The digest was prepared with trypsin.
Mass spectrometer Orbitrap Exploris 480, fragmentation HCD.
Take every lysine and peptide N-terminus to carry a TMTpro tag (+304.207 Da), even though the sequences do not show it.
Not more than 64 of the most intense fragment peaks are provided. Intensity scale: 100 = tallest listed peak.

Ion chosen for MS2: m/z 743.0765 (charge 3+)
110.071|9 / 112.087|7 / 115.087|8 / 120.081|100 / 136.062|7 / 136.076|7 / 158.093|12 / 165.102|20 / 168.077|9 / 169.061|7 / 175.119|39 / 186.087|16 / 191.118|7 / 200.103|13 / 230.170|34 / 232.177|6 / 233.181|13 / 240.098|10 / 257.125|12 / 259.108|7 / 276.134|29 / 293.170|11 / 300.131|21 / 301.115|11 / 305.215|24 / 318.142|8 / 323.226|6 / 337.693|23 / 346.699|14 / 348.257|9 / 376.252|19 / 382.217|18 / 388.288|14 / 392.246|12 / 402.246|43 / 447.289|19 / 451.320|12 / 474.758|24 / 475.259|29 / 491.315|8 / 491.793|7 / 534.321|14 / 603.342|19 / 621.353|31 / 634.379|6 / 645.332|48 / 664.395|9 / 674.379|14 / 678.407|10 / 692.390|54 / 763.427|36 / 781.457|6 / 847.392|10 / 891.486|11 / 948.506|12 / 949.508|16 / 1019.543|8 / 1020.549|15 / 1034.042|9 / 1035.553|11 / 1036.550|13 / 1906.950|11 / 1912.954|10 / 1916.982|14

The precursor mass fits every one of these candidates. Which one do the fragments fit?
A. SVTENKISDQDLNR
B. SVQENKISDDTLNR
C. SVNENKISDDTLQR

A

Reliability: almost certain
Assigned peaks: imm. R-NH3 at 112.087 | y1-NH3 at 158.093 | y1 at 175.119 | tag ion at 305.215 | b1 at 392.246 | y3 at 402.246 | b2 at 491.315 | b6^2+ at 634.379 | y5 at 645.332 | y7 at 847.392